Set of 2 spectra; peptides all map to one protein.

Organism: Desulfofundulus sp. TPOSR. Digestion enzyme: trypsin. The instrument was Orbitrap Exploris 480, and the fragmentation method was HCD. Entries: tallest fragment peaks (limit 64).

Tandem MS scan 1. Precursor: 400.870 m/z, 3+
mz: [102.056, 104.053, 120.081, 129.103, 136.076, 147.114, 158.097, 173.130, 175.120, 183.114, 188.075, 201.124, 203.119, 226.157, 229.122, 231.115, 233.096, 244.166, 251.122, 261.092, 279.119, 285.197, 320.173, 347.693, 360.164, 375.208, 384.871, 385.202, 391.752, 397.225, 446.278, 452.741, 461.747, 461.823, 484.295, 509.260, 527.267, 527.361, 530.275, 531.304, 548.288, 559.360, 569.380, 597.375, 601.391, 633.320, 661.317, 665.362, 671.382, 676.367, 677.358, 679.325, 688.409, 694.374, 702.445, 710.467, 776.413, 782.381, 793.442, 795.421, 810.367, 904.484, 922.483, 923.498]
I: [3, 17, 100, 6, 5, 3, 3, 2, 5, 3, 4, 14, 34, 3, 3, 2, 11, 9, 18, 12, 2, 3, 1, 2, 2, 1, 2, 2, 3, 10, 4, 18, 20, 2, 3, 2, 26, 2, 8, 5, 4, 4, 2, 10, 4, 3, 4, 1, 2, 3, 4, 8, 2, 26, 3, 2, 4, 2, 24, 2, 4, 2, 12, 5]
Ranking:
  FMEVYRMPK: almost certain
Marked peaks: immonium E (102.056), immonium M (104.053), immonium F (120.081), y1-H2O (129.103), immonium Y (136.076), y1 (147.114), internal EV-CO (201.124), y2-H2O (226.157), internal EV (229.122), internal ME-CO (233.096), y2 (244.166), a2 (251.122), internal ME (261.092), b2 (279.119), internal YR (320.173), y5++ (347.693), y3 (375.208), internal RMP (385.202), y6++ (397.225), y7-H2O++ (452.741), y7++ (461.747), y8++ (527.267), y4 (531.304), internal EVYR (548.288), y5 (694.374), y6-NH3 (776.413), y6 (793.442), y7-H2O (904.484), y7 (922.483)

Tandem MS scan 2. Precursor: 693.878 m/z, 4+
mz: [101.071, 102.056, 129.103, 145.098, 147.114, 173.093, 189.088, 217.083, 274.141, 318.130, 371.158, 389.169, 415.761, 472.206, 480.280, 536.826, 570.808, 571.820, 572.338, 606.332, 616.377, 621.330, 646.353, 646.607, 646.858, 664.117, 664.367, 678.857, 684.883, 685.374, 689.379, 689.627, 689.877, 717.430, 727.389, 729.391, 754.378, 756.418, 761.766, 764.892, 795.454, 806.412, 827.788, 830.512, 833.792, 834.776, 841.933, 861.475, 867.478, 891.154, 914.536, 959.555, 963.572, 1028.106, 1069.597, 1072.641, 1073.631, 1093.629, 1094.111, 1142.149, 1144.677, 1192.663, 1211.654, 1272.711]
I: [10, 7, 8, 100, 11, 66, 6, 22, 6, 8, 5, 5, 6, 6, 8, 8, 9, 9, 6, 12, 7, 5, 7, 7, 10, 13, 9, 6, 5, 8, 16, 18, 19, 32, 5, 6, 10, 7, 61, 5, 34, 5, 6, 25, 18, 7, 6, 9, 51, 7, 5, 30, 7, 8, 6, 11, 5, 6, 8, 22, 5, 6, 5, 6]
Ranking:
  TATDTPMEVARTLLEALEITERLAK: almost certain
Marked peaks: immonium E (102.056), y1-H2O (129.103), a2 (145.098), y1 (147.114), b2 (173.093), internal TD-CO (189.088), internal TD (217.083), b3 (274.141), internal TDT (318.130), b4-H2O (371.158), b4 (389.169), y7++ (415.761), b5-H2O (472.206), y8++ (480.280), y9++ (536.826), y10++ (572.338), y5 (616.377), y12-NH3++ (684.883), parent-H2O++++ (689.379), parent-NH3++++ (689.627), parent-NH3++++ isotope (689.877), y6 (717.430), y20+++ (761.766), y21+++ (795.454), b15-H2O++ (806.412), y7 (830.512), y22+++ (833.792), b16-H2O++ (841.933), y23+++ (867.478), y24+++ (891.154), y8 (959.555), y17++ (963.572), y18++ (1028.106), y9 (1072.641), y19++ (1093.629), y20++ (1142.149), y21++ (1192.663), y11 (1272.711)

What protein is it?
Formiminotetrahydrofolate cyclodeaminase (SAMN02745219_02209, A0A1M6I5P9, Desulfofundulus thermosubterraneus).

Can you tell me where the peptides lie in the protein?
FMEVYRMPK (88-96), TATDTPMEVARTLLEALEITERLAK (115-139).

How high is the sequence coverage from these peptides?
covered=34; length=210 residues; coverage=16%